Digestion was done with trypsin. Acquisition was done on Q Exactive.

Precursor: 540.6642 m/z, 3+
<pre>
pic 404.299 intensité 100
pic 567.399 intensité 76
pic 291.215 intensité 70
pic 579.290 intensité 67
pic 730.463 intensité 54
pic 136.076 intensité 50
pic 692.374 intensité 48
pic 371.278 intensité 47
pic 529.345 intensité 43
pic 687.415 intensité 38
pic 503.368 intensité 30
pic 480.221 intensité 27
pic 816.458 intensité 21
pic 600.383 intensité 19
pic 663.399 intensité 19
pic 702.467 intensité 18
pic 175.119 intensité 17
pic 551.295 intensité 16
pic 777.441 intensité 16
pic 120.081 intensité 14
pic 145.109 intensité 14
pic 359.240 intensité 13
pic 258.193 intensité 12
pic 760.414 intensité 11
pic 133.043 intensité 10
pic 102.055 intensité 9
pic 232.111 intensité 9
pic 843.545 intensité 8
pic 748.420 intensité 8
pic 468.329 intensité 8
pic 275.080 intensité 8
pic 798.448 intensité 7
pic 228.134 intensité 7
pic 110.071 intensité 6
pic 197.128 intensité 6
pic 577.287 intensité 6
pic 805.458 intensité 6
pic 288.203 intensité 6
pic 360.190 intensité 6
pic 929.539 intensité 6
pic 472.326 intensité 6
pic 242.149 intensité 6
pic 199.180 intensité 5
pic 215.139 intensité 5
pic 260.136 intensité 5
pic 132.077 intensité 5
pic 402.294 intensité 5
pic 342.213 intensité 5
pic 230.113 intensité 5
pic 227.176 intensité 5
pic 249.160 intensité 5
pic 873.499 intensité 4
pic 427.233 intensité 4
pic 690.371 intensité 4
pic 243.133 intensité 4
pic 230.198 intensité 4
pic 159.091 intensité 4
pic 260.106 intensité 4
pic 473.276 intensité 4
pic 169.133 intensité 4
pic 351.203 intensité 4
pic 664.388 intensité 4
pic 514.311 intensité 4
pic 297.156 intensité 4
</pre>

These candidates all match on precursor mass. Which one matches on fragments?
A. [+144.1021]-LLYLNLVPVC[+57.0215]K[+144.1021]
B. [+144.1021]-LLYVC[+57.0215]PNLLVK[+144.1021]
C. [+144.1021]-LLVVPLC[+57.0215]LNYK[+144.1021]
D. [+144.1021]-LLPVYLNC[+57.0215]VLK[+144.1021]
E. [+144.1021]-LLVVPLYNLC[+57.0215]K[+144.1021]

Option D. How many b and y ions does each candidate match? 3 for A, 4 for B, 3 for C, 11 for D and 3 for E.

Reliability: very strong, 99%
Annotation: Imm-C(cam) 133.043, Imm-Y 136.076, whole tag 145.109, PV-CO internal 169.133, PV internal 197.128, LN internal 228.134, a_1 230.198, C[+57.0215]V-CO internal 232.111, b_1 258.193, C[+57.0215]V internal 260.106, NC[+57.0215] internal 275.080, y_1 291.215, PVY internal 360.190, b_2 371.278, y_2 404.299, b_3 468.329, LPVY internal 473.276, y_3 503.368, b_4 567.399, y_4 663.399, a_5 702.467, b_5 730.463, y_5-NH3 760.414, y_5 777.441, b_6 843.545, y_6-NH3 873.499